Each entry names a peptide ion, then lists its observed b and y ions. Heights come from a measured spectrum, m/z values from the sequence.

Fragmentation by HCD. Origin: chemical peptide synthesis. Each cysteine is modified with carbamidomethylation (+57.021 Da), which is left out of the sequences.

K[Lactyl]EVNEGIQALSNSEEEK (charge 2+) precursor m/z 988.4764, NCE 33
147.113 18 y1+
276.155 10 y2+
330.166 100 b2+
405.198 10 y3+
429.234 76 b3+
534.241 9 y4+
543.277 13 b4+
621.273 21 y5+
672.320 17 b5+
729.341 21 b6+
735.316 22 y6+
822.348 80 y7+
842.425 19 b7+
935.432 38 y8+
1006.469 64 y9+
1134.527 41 y10+
1247.611 13 y11+
1304.633 61 y12+
1433.675 23 y13+
1547.718 33 y14+
1646.787 9 y15+

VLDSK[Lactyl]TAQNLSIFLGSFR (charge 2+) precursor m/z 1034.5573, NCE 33
175.119 42 y1+
213.160 35 b2+
322.187 13 y2+
328.187 23 b3+
409.219 16 y3+
466.241 65 y4+
579.325 40 y5+
726.393 78 y6+
727.394 30 y13++
839.477 21 y7+
926.509 75 y8+
1039.594 47 y9+
1153.636 70 y10+
1281.695 82 y11+
1352.732 90 y12+
1453.780 100 y13+
1653.896 19 y14+

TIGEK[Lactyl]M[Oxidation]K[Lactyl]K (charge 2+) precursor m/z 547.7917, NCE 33
147.113 15 y1+
215.139 18 b2+
272.160 2 b3+
347.229 10 y2+
347.694 3 y4++
401.203 1 b4+
412.215 1 y5++
440.726 8 y6++
494.264 9 y3+
497.268 11 y7++
694.380 15 y4+
823.423 4 y5+
880.444 100 y6+
948.471 9 b7+
993.529 3 y7+

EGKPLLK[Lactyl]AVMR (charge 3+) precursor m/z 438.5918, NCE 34
175.119 34 y1+
203.118 3 y3++
306.159 24 y2+
315.166 1 b3+
338.694 4 y5++
405.228 42 y3+
412.219 2 b4+
476.265 100 y4+
500.305 2 y8++
525.303 4 b5+
676.381 39 y5+
789.465 7 y6+
902.549 2 y7+
999.602 3 y8+